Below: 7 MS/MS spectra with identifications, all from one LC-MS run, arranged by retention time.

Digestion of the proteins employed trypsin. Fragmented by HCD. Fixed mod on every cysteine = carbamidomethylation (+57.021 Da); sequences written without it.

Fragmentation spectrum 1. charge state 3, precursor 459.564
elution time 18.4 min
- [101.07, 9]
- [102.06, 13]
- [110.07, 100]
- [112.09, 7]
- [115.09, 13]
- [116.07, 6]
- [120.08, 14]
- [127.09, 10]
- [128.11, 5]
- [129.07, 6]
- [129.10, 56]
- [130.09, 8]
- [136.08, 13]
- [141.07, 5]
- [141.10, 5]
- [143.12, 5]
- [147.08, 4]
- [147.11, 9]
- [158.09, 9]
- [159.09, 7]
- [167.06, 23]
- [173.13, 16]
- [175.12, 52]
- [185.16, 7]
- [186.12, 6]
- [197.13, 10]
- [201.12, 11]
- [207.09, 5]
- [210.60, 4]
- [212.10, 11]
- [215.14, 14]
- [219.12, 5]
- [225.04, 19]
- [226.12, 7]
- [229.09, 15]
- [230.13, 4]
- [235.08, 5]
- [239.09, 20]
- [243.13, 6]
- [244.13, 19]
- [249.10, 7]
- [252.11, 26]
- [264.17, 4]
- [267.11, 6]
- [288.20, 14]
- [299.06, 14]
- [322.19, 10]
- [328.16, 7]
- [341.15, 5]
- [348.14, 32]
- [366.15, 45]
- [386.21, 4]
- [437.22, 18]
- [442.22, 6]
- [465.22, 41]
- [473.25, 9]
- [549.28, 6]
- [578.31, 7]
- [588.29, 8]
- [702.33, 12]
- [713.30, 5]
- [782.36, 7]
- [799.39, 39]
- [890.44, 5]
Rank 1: HNNVIPNEHFR
Estimated probability: 99%
Close rivals: -
Fragment matches:
110.07,immonium H
175.12,y1+
366.15,b3+
465.22,b4+
799.39,y6+
348.14,b3-H2O+
252.11,b2+
437.22,a4+
229.09,internal NN
120.08,immonium F
102.06,immonium E
702.33,y5+
212.10,internal PN
322.19,y2+
158.09,y1-NH3+
588.29,y4+
328.16,internal NNV
782.36,y6-NH3+
112.09,immonium R-NH3
249.10,internal EH-H2O
578.31,b5+
442.22,y3-NH3+
267.11,internal EH
235.08,b2-NH3+
341.15,internal PNE
230.13,y3++

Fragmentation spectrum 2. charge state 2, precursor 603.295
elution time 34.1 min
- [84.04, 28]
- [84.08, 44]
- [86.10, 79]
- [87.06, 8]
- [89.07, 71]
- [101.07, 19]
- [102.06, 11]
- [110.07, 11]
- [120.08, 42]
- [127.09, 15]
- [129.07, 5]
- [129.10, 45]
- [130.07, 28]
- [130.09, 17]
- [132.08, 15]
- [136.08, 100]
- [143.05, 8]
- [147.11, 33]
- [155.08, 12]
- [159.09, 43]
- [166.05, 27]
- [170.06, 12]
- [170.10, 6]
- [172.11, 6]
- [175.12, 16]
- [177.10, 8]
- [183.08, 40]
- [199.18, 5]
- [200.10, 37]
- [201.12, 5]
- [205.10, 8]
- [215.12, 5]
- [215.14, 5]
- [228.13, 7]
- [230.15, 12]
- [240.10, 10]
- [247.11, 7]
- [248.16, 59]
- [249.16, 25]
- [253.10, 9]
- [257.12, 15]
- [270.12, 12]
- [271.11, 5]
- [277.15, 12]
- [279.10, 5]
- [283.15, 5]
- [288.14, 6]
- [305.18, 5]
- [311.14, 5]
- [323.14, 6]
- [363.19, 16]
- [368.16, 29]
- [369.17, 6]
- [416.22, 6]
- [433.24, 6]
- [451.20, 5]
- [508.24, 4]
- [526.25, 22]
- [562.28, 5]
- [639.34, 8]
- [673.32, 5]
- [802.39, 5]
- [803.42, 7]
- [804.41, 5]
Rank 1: AQGFYIYDTK
Estimated probability: 99%
Close rivals: -
Fragment matches:
136.08,immonium Y
86.10,immonium L/I
248.16,y2+
129.10,y1-H2O+
84.08,immonium K-NH3
120.08,immonium F
183.08,b2-NH3+
200.10,b2+
147.11,y1+
368.16,internal GFY
84.04,immonium Q-NH3
249.16,internal YI-CO
526.25,y4+
101.07,immonium Q
130.09,y1-NH3+
363.19,y3+
257.12,b3+
277.15,internal YI
230.15,y2-H2O+
240.10,b3-NH3+
639.34,y5+
177.10,internal GF-CO
205.10,internal GF
172.11,a2+
283.15,internal FY-CO
279.10,internal YD
311.14,internal FY
508.24,y4-H2O+

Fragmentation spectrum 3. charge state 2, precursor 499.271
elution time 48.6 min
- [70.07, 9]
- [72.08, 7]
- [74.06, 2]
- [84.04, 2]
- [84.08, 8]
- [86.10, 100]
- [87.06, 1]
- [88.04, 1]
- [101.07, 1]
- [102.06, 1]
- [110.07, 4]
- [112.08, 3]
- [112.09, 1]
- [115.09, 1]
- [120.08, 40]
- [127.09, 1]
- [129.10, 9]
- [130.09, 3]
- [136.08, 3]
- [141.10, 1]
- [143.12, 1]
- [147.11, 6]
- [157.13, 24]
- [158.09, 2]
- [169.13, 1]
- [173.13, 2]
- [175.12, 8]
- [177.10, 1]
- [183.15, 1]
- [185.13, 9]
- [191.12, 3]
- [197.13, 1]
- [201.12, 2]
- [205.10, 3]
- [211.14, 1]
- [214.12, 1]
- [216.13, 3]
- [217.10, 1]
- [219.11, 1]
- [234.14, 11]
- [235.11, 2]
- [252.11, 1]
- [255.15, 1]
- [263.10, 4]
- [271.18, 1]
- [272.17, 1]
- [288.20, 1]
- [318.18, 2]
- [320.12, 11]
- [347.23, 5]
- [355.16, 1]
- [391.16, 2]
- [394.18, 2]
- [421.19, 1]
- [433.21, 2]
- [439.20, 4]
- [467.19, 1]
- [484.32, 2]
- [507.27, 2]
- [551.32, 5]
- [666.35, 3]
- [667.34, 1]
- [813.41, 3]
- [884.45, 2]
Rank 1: LAFDGFLSK
Estimated probability: 99%
Close rivals: -
Fragment matches:
86.10,immonium L/I
120.08,immonium F
157.13,a2+
234.14,y2+
320.12,internal FDG
185.13,b2+
129.10,y1-H2O+
84.08,immonium K-NH3
147.11,y1+
551.32,y5+
347.23,y3+
263.10,internal FD
666.35,y6+
130.09,y1-NH3+
813.41,y7+
191.12,internal AF-CO
216.13,y2-H2O+
205.10,internal GF
201.12,internal LS
173.13,internal LS-CO
235.11,internal FD-CO
318.18,internal GFL
884.45,y8+
391.16,internal AFDG
433.21,internal DGFL
177.10,internal GF-CO
467.19,internal FDGF
219.11,internal AF
88.04,immonium D

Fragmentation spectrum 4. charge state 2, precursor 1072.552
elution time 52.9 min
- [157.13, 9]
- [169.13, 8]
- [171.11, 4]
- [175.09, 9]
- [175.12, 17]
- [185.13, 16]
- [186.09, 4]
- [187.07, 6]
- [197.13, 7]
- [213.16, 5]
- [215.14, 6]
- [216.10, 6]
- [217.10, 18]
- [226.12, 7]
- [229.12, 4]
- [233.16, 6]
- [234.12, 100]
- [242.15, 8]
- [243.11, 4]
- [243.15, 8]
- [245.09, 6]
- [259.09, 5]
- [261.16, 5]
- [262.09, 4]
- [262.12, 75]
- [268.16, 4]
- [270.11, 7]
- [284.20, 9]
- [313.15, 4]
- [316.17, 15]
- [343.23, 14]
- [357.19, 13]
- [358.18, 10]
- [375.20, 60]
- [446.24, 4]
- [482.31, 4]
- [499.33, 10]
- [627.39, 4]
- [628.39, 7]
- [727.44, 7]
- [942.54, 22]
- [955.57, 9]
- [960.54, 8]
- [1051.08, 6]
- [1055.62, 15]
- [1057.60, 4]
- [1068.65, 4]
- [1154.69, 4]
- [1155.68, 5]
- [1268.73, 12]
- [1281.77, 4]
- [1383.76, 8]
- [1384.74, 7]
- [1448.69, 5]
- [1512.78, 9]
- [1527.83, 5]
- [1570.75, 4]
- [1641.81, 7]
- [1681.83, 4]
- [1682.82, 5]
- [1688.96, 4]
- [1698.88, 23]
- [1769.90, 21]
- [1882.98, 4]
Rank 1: NFLAGEEDNVISQVERPVK
Estimated probability: 99%
Close rivals: -
Fragment matches:
234.12,a2+
262.12,b2+
375.20,b3+
1698.88,y15+
942.54,y8+
1769.90,y16+
185.13,internal LA
1055.62,y9+
343.23,y3+
357.19,b3-H2O+
1268.73,y11+
358.18,b3-NH3+
499.33,y4+
157.13,internal LA-CO
1383.76,y12+
242.15,internal LAG
169.13,internal PV-CO
727.44,y6+
197.13,internal PV
233.16,internal FL-CO
187.07,internal GE
216.10,internal SQ
245.09,b2-NH3+
1682.82,y15-NH3+ 13C
213.16,internal VI
261.16,internal FL
259.09,internal EE
482.31,y4-NH3+
1681.83,y15-NH3+
229.12,internal VE
446.24,b4+
1154.69,y10+
1882.98,y17+

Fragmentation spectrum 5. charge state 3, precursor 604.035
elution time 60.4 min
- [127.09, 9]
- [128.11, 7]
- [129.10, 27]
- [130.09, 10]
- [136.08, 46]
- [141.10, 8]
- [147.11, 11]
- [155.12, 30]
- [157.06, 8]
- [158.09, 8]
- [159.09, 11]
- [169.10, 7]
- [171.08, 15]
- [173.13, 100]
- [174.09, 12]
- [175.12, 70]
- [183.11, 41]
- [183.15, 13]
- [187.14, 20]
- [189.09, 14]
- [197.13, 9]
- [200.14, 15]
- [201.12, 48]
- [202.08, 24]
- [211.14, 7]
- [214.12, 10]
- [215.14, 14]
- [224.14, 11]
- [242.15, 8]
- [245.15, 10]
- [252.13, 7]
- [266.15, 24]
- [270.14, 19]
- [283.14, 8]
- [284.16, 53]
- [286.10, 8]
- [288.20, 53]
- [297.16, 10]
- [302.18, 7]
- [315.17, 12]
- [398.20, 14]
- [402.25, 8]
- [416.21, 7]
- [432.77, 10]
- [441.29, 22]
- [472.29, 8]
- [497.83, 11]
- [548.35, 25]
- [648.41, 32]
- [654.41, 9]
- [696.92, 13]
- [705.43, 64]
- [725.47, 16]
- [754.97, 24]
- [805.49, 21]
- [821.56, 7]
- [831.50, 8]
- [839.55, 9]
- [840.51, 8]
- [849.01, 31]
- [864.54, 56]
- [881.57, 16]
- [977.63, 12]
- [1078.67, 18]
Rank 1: ISTVNSLTLPILRNLR
Estimated probability: 99%
Close rivals: -
Fragment matches:
173.13,a2+
175.12,y1+
705.43,y12++
864.54,y7-NH3+
284.16,b3-H2O+
288.20,y2+
201.12,b2+
183.11,b2-H2O+
648.41,y11++
849.01,y15++
548.35,y9++
754.97,y13++
202.08,internal NS
441.29,y7++
805.49,y14++
187.14,internal LT-CO
1078.67,y9-NH3+
881.57,y7+
171.08,internal ST-H2O
189.09,internal ST
215.14,internal LT
696.92,y12-NH3++
183.15,internal LP-CO
174.09,internal NS-CO
315.17,internal TVN
977.63,y8-NH3+
497.83,y8++
297.16,internal TVN-H2O
214.12,internal VN
432.77,y7-NH3++
197.13,internal LT-H2O
654.41,y5-NH3+
402.25,y3+
158.09,y1-NH3+
416.21,internal NSLT
211.14,internal LP

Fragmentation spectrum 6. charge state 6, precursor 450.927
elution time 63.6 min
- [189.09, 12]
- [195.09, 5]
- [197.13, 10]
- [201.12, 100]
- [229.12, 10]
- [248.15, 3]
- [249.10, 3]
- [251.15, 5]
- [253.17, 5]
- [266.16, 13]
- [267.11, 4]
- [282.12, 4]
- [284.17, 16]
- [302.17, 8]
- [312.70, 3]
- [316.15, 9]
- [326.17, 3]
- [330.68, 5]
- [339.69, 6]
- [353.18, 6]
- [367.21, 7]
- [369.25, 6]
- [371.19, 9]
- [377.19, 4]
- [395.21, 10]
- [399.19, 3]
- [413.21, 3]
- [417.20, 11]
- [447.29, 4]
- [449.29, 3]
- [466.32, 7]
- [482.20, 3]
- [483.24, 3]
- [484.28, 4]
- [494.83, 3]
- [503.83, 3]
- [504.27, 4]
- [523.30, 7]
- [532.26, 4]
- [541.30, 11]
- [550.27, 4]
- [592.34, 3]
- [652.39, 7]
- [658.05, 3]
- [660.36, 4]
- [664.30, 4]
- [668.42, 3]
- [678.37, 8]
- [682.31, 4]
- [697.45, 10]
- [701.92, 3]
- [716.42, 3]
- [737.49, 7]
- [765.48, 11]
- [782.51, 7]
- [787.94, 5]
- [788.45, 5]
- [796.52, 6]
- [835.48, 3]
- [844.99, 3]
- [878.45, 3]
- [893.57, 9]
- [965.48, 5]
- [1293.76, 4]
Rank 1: TVTSLDLPVLRWLKLSAEHGSLHK
Estimated probability: 90%
Close rivals: -
Fragment matches:
201.12,b2+
284.17,y2+
266.16,y2-H2O+
189.09,internal TS
541.30,y5+
765.48,internal PVLRWL
417.20,internal TSLD
395.21,y7-H2O++
197.13,internal PV
229.12,internal LD
371.19,b4-H2O+
316.15,internal SLD
302.17,b3+
678.37,y6+
652.39,internal PVLRW
523.30,y5-H2O+
339.69,y6++
251.15,internal LH
965.48,y9+
330.68,y6-H2O++
195.09,internal HG
484.28,y4+
267.11,internal EH
282.12,internal HGS
660.36,y6-H2O+
483.24,y9++
326.17,internal DLP
592.34,y15+++
878.45,y8+
249.10,internal EH-H2O

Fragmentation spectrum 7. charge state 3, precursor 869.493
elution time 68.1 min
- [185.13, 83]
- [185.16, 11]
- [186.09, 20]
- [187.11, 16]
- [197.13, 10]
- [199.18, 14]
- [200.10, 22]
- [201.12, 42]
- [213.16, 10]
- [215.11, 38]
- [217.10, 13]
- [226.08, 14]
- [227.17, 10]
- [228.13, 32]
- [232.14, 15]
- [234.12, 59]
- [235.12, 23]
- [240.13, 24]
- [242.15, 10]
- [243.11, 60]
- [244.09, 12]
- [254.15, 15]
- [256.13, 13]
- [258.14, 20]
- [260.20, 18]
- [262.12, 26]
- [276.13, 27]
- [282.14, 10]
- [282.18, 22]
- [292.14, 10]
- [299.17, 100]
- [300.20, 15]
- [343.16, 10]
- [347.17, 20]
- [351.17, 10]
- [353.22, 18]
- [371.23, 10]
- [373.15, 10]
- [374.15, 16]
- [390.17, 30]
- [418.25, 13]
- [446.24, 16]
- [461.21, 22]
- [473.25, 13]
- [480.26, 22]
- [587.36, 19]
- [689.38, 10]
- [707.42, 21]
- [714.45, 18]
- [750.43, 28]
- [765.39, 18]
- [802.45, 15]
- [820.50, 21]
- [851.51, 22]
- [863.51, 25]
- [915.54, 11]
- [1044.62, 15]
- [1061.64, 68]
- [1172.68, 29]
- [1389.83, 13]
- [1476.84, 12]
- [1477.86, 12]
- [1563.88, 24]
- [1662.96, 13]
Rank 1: AINFQAVSIVSSSIQPLHNLNLLK
Estimated probability: 90%
Close rivals: -
Fragment matches:
299.17,b3+
185.13,b2+
1061.64,y9+
390.17,internal NFQ
1172.68,y10-NH3+
1563.88,y14+
240.13,internal AVS-H2O
851.51,y7+
461.21,internal NFQA
258.14,internal AVS
347.17,internal FQA
260.20,y2+
714.45,y6+
446.24,b4+
1044.62,y9-NH3+
1389.83,y12+
1662.96,y15+
418.25,a4+
1476.84,y13+
371.23,internal AVSI
282.14,b3-NH3+